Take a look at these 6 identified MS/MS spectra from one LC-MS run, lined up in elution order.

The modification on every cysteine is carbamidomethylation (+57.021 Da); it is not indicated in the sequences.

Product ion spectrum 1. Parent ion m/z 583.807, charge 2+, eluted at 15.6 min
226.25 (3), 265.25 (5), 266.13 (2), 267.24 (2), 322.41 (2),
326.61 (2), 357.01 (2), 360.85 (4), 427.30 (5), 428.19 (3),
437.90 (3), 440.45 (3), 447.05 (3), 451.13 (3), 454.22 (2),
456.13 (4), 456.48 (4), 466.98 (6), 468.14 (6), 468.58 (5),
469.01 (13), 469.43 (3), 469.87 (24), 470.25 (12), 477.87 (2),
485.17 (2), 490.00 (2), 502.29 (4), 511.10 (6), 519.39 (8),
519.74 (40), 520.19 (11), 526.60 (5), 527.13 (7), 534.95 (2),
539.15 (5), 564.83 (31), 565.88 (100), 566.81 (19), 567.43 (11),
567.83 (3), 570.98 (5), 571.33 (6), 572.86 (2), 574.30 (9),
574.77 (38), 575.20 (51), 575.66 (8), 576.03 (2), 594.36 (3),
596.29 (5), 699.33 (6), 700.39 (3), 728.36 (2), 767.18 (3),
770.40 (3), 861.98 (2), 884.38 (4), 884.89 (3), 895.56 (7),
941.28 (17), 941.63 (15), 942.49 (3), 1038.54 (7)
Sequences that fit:
1. KPGNAQGGGQPR	0.99
Formula: C47H79N19O16
Bond coverage: 7 of 11
Observed mass: 1165.599 Da
Peak identities:
226.25 (3) [b2], 265.25 (5) [b3-H2O], 266.13 (2) [none], 267.24 (2) [none], 322.41 (2) [none],
326.61 (2) [none], 357.01 (2) [none], 360.85 (4) [none], 427.30 (5) [none], 428.19 (3) [none],
437.90 (3) [none], 440.45 (3) [none], 447.05 (3) [none], 451.13 (3) [b5-NH3], 454.22 (2) [none],
456.13 (4) [none], 456.48 (4) [none], 466.98 (6) [none], 468.14 (6) [none], 468.58 (5) [none],
469.01 (13) [none], 469.43 (3) [none], 469.87 (24) [none], 470.25 (12) [none], 477.87 (2) [none],
485.17 (2) [none], 490.00 (2) [none], 502.29 (4) [none], 511.10 (6) [none], 519.39 (8) [none],
519.74 (40) [y11²⁺], 520.19 (11) [none], 526.60 (5) [none], 527.13 (7) [none], 534.95 (2) [none],
539.15 (5) [none], 564.83 (31) [none], 565.88 (100) [none], 566.81 (19) [none], 567.43 (11) [none],
567.83 (3) [none], 570.98 (5) [none], 571.33 (6) [y6], 572.86 (2) [none], 574.30 (9) [none],
574.77 (38) [none], 575.20 (51) [parent-H2O²⁺], 575.66 (8) [none], 576.03 (2) [none], 594.36 (3) [none],
596.29 (5) [b6], 699.33 (6) [y7], 700.39 (3) [y7 isotope], 728.36 (2) [none], 767.18 (3) [none],
770.40 (3) [y8], 861.98 (2) [none], 884.38 (4) [y9], 884.89 (3) [none], 895.56 (7) [b10],
941.28 (17) [y10], 941.63 (15) [none], 942.49 (3) [none], 1038.54 (7) [y11]

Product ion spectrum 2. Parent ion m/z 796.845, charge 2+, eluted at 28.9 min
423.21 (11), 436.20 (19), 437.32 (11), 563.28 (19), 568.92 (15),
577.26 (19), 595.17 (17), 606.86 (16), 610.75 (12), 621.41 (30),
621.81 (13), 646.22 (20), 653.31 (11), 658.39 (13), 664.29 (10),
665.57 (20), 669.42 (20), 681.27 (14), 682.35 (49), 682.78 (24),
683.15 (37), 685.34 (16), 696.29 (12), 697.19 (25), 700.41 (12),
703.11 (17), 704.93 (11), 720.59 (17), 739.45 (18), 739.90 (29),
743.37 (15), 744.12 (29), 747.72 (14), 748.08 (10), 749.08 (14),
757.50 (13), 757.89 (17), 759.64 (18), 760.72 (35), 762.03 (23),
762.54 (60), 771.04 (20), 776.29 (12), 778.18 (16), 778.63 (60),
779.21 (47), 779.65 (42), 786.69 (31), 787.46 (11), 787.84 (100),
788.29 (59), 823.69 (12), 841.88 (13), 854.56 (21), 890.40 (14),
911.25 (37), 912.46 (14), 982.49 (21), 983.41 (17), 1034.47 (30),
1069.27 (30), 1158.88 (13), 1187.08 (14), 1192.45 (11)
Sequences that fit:
1. TSYATSAGSDYGGGGGGK	0.90
Formula: C65H97N19O28
Bond coverage: 6 of 17
Observed mass: 1591.675 Da
Peak identities:
423.21 (11) [b4], 436.20 (19) [none], 437.32 (11) [none], 563.28 (19) [none], 568.92 (15) [none],
577.26 (19) [none], 595.17 (17) [none], 606.86 (16) [none], 610.75 (12) [none], 621.41 (30) [y15²⁺],
621.81 (13) [none], 646.22 (20) [none], 653.31 (11) [none], 658.39 (13) [none], 664.29 (10) [b7-H2O],
665.57 (20) [none], 669.42 (20) [none], 681.27 (14) [none], 682.35 (49) [b7], 682.78 (24) [none],
683.15 (37) [none], 685.34 (16) [none], 696.29 (12) [none], 697.19 (25) [none], 700.41 (12) [none],
703.11 (17) [y16²⁺], 704.93 (11) [none], 720.59 (17) [none], 739.45 (18) [b8], 739.90 (29) [none],
743.37 (15) [none], 744.12 (29) [none], 747.72 (14) [none], 748.08 (10) [none], 749.08 (14) [none],
757.50 (13) [none], 757.89 (17) [none], 759.64 (18) [none], 760.72 (35) [none], 762.03 (23) [none],
762.54 (60) [none], 771.04 (20) [none], 776.29 (12) [none], 778.18 (16) [none], 778.63 (60) [none],
779.21 (47) [none], 779.65 (42) [none], 786.69 (31) [none], 787.46 (11) [none], 787.84 (100) [parent-H2O²⁺],
788.29 (59) [none], 823.69 (12) [none], 841.88 (13) [none], 854.56 (21) [y10], 890.40 (14) [none],
911.25 (37) [y11], 912.46 (14) [none], 982.49 (21) [y12], 983.41 (17) [y12 isotope], 1034.47 (30) [none],
1069.27 (30) [none], 1158.88 (13) [none], 1187.08 (14) [none], 1192.45 (11) [none]

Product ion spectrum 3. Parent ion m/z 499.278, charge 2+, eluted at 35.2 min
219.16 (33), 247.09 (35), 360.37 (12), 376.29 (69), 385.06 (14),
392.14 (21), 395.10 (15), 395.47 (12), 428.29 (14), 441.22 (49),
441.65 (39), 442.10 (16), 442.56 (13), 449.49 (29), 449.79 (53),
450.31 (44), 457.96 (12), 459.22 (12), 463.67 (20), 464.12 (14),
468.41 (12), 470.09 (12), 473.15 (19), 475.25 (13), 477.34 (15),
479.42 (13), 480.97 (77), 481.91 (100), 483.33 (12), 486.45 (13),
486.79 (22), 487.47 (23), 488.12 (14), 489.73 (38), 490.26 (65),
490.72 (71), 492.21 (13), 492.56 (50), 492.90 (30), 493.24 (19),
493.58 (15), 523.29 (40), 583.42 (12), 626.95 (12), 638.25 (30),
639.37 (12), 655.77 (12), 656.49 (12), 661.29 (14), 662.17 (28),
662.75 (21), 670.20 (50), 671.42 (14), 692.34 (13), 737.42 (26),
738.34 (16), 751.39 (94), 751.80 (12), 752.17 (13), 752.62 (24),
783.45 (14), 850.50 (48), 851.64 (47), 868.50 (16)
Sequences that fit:
1. VFLDKYGR	0.99
Formula: C47H72N12O12
Bond coverage: 5 of 7
Observed mass: 996.541 Da
Peak identities:
219.16 (33) [a2], 247.09 (35) [b2], 360.37 (12) [b3], 376.29 (69) [y6²⁺], 385.06 (14) [none],
392.14 (21) [none], 395.10 (15) [y3], 395.47 (12) [none], 428.29 (14) [none], 441.22 (49) [none],
441.65 (39) [none], 442.10 (16) [none], 442.56 (13) [none], 449.49 (29) [none], 449.79 (53) [y7²⁺],
450.31 (44) [none], 457.96 (12) [none], 459.22 (12) [none], 463.67 (20) [none], 464.12 (14) [none],
468.41 (12) [none], 470.09 (12) [none], 473.15 (19) [none], 475.25 (13) [b4], 477.34 (15) [none],
479.42 (13) [none], 480.97 (77) [none], 481.91 (100) [none], 483.33 (12) [none], 486.45 (13) [none],
486.79 (22) [none], 487.47 (23) [none], 488.12 (14) [none], 489.73 (38) [none], 490.26 (65) [parent-H2O²⁺],
490.72 (71) [none], 492.21 (13) [none], 492.56 (50) [none], 492.90 (30) [none], 493.24 (19) [none],
493.58 (15) [none], 523.29 (40) [y4], 583.42 (12) [none], 626.95 (12) [none], 638.25 (30) [y5],
639.37 (12) [y5 isotope], 655.77 (12) [none], 656.49 (12) [none], 661.29 (14) [none], 662.17 (28) [none],
662.75 (21) [none], 670.20 (50) [none], 671.42 (14) [none], 692.34 (13) [none], 737.42 (26) [none],
738.34 (16) [none], 751.39 (94) [y6], 751.80 (12) [none], 752.17 (13) [none], 752.62 (24) [none],
783.45 (14) [none], 850.50 (48) [none], 851.64 (47) [none], 868.50 (16) [none]

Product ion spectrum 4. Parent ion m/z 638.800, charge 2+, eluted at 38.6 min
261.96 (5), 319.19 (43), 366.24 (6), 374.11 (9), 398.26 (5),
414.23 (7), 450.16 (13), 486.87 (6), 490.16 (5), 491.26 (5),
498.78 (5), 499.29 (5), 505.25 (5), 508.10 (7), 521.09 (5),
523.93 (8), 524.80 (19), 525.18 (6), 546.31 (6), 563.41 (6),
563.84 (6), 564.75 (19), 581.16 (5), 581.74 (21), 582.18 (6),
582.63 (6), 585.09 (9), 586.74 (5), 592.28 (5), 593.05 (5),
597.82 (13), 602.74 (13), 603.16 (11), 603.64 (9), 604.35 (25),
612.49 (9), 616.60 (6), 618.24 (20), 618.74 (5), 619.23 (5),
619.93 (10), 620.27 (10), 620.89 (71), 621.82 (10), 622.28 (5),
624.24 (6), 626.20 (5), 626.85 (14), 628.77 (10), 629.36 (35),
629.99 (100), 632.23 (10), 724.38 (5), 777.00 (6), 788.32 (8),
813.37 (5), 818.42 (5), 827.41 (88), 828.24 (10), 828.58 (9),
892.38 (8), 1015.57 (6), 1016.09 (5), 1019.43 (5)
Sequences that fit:
1. NFGMPTPHGYR	0.99
Formula: C57H81N17O15S
Bond coverage: 5 of 10
Observed mass: 1275.585 Da
Peak identities:
261.96 (5) [none], 319.19 (43) [b3], 366.24 (6) [none], 374.11 (9) [none], 398.26 (5) [none],
414.23 (7) [y7²⁺], 450.16 (13) [b4], 486.87 (6) [none], 490.16 (5) [none], 491.26 (5) [none],
498.78 (5) [none], 499.29 (5) [none], 505.25 (5) [none], 508.10 (7) [none], 521.09 (5) [none],
523.93 (8) [none], 524.80 (19) [none], 525.18 (6) [none], 546.31 (6) [none], 563.41 (6) [none],
563.84 (6) [none], 564.75 (19) [none], 581.16 (5) [none], 581.74 (21) [y10²⁺], 582.18 (6) [none],
582.63 (6) [none], 585.09 (9) [none], 586.74 (5) [none], 592.28 (5) [none], 593.05 (5) [none],
597.82 (13) [none], 602.74 (13) [none], 603.16 (11) [none], 603.64 (9) [none], 604.35 (25) [none],
612.49 (9) [none], 616.60 (6) [none], 618.24 (20) [none], 618.74 (5) [none], 619.23 (5) [none],
619.93 (10) [none], 620.27 (10) [a6], 620.89 (71) [none], 621.82 (10) [none], 622.28 (5) [none],
624.24 (6) [none], 626.20 (5) [none], 626.85 (14) [none], 628.77 (10) [none], 629.36 (35) [y5],
629.99 (100) [parent-H2O²⁺], 632.23 (10) [none], 724.38 (5) [none], 777.00 (6) [none], 788.32 (8) [none],
813.37 (5) [none], 818.42 (5) [none], 827.41 (88) [y7], 828.24 (10) [y7 isotope], 828.58 (9) [none],
892.38 (8) [none], 1015.57 (6) [y9], 1016.09 (5) [none], 1019.43 (5) [none]

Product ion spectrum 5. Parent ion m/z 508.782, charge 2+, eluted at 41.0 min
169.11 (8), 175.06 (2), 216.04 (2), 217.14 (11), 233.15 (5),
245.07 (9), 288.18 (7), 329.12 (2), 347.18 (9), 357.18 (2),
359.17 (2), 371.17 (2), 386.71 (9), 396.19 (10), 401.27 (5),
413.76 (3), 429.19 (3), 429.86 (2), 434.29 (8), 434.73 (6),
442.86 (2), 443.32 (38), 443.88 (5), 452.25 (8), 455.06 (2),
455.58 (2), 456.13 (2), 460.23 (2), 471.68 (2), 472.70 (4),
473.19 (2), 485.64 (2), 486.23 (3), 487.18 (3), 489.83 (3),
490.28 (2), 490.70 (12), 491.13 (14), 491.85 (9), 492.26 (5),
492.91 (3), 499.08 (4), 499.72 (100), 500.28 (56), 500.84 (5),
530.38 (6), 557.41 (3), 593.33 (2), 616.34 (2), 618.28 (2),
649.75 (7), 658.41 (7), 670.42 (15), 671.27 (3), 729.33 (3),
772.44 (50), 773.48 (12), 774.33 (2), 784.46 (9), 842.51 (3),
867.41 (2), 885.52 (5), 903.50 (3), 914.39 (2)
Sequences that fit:
1. LMNQEILR	0.99
Formula: C43H77N13O13S
Bond coverage: 7 of 7
Observed mass: 1015.549 Da
Peak identities:
169.11 (8) [none], 175.06 (2) [y1], 216.04 (2) [none], 217.14 (11) [a2], 233.15 (5) [none],
245.07 (9) [b2], 288.18 (7) [y2], 329.12 (2) [none], 347.18 (9) [none], 357.18 (2) [none],
359.17 (2) [b3], 371.17 (2) [none], 386.71 (9) [y6²⁺], 396.19 (10) [none], 401.27 (5) [y3],
413.76 (3) [none], 429.19 (3) [none], 429.86 (2) [none], 434.29 (8) [none], 434.73 (6) [none],
442.86 (2) [none], 443.32 (38) [y7-H2O²⁺], 443.88 (5) [none], 452.25 (8) [y7²⁺], 455.06 (2) [none],
455.58 (2) [none], 456.13 (2) [none], 460.23 (2) [none], 471.68 (2) [none], 472.70 (4) [none],
473.19 (2) [none], 485.64 (2) [none], 486.23 (3) [none], 487.18 (3) [b4], 489.83 (3) [none],
490.28 (2) [none], 490.70 (12) [none], 491.13 (14) [none], 491.85 (9) [none], 492.26 (5) [none],
492.91 (3) [none], 499.08 (4) [none], 499.72 (100) [parent-H2O²⁺], 500.28 (56) [none], 500.84 (5) [none],
530.38 (6) [y4], 557.41 (3) [none], 593.33 (2) [none], 616.34 (2) [b5], 618.28 (2) [none],
649.75 (7) [none], 658.41 (7) [y5], 670.42 (15) [none], 671.27 (3) [none], 729.33 (3) [b6],
772.44 (50) [y6], 773.48 (12) [y6 isotope], 774.33 (2) [none], 784.46 (9) [none], 842.51 (3) [b7],
867.41 (2) [none], 885.52 (5) [y7-H2O], 903.50 (3) [y7], 914.39 (2) [none]

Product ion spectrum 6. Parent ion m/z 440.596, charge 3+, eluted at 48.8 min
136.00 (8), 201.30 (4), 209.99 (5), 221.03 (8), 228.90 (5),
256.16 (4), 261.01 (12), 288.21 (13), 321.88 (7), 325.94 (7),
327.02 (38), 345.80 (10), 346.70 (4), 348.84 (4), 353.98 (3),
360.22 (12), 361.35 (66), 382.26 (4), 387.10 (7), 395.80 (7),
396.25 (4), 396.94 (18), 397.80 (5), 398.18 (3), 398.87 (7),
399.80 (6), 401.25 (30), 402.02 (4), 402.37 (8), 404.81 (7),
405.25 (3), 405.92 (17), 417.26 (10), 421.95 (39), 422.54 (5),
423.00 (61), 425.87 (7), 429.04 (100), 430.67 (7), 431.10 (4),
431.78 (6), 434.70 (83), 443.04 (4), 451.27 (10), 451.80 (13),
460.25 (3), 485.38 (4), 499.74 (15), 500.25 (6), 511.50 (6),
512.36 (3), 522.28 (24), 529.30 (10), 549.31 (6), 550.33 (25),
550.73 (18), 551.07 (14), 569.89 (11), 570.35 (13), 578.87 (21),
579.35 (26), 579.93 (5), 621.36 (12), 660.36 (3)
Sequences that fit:
1. YGTIKDLQILR	0.99
Formula: C60H102N16O17
Bond coverage: 6 of 10
Observed mass: 1318.766 Da
Peak identities:
136.00 (8) [none], 201.30 (4) [none], 209.99 (5) [none], 221.03 (8) [b2], 228.90 (5) [none],
256.16 (4) [none], 261.01 (12) [none], 288.21 (13) [y2], 321.88 (7) [none], 325.94 (7) [none],
327.02 (38) [none], 345.80 (10) [none], 346.70 (4) [none], 348.84 (4) [none], 353.98 (3) [none],
360.22 (12) [none], 361.35 (66) [none], 382.26 (4) [none], 387.10 (7) [none], 395.80 (7) [none],
396.25 (4) [none], 396.94 (18) [none], 397.80 (5) [none], 398.18 (3) [none], 398.87 (7) [none],
399.80 (6) [none], 401.25 (30) [y3], 402.02 (4) [none], 402.37 (8) [none], 404.81 (7) [none],
405.25 (3) [none], 405.92 (17) [none], 417.26 (10) [b4-H2O], 421.95 (39) [none], 422.54 (5) [none],
423.00 (61) [none], 425.87 (7) [none], 429.04 (100) [none], 430.67 (7) [none], 431.10 (4) [none],
431.78 (6) [none], 434.70 (83) [parent-H2O³⁺], 443.04 (4) [none], 451.27 (10) [b8-H2O²⁺], 451.80 (13) [none],
460.25 (3) [b8²⁺], 485.38 (4) [none], 499.74 (15) [y8²⁺], 500.25 (6) [none], 511.50 (6) [none],
512.36 (3) [none], 522.28 (24) [none], 529.30 (10) [y4], 549.31 (6) [none], 550.33 (25) [y9²⁺],
550.73 (18) [none], 551.07 (14) [none], 569.89 (11) [none], 570.35 (13) [none], 578.87 (21) [none],
579.35 (26) [y10²⁺], 579.93 (5) [none], 621.36 (12) [none], 660.36 (3) [none]

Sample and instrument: The specimen is from Arabidopsis thaliana. The study searches for proteins interacting with ARGONAUTE 1 (AGO1) in Arabidopsis seedlings grown under copper deficiency or copper sufficiency. Twin-Strep-tagged AGO1 complexes from independent transgenic lines were affinity purified and identified by tandem MS, with a TST-GFP line as a control for nonspecific binding. Conditions of this sample: strain: Col-0; material: seedlings; time: 12 days growth; extract: Strep-Tactin affinity purification of TST-AGO1 complexes. Digestion was done with trypsin. Spectra from Orbitrap Fusion, fragmentation method CID. Fragments were measured at unit resolution, so match them within 0.5 m/z.